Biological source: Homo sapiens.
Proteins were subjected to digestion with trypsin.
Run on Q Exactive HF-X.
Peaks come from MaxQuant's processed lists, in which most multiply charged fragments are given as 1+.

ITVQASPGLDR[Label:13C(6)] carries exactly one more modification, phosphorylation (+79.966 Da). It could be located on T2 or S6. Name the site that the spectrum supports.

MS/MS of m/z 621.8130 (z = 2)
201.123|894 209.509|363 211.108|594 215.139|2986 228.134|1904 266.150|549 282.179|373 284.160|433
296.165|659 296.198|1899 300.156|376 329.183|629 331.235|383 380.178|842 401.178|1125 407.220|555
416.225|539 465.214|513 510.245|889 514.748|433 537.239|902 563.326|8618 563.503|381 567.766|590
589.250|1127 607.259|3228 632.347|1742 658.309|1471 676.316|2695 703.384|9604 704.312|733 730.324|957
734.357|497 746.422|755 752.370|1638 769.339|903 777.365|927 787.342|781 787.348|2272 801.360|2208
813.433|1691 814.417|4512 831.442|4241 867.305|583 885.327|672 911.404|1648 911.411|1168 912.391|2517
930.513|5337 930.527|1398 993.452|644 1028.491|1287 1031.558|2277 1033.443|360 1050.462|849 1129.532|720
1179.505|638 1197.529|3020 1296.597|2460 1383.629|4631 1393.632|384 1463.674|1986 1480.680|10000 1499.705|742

Checked against b_2 at 215.139, y_7 at 801.360 and y_9 at 1028.491: S6 fits, no fit for T2. The modification is assigned to S6: ITVQAS[Phospho]PGLDR[Label:13C(6)].

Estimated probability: 99%
Peak labels: {"201.123": "TV internal", "215.139": "b_2", "228.134": "VQ internal", "296.165": "y_2", "296.198": "b_3-H2O", "329.183": "TVQ internal", "401.178": "y_7^2", "416.225": "y_8-H3PO4^2", "465.214": "y_8^2", "514.748": "y_9^2", "563.326": "y_5", "632.347": "y_6-H3PO4", "703.384": "y_7-H3PO4", "730.324": "y_6", "777.365": "b_7", "801.360": "y_7", "831.442": "y_8-H3PO4", "911.411": "y_8-H2O", "912.391": "y_8-NH3", "930.513": "y_9-H3PO4", "1028.491": "y_9", "1031.558": "y_10-H3PO4", "1129.532": "y_10"}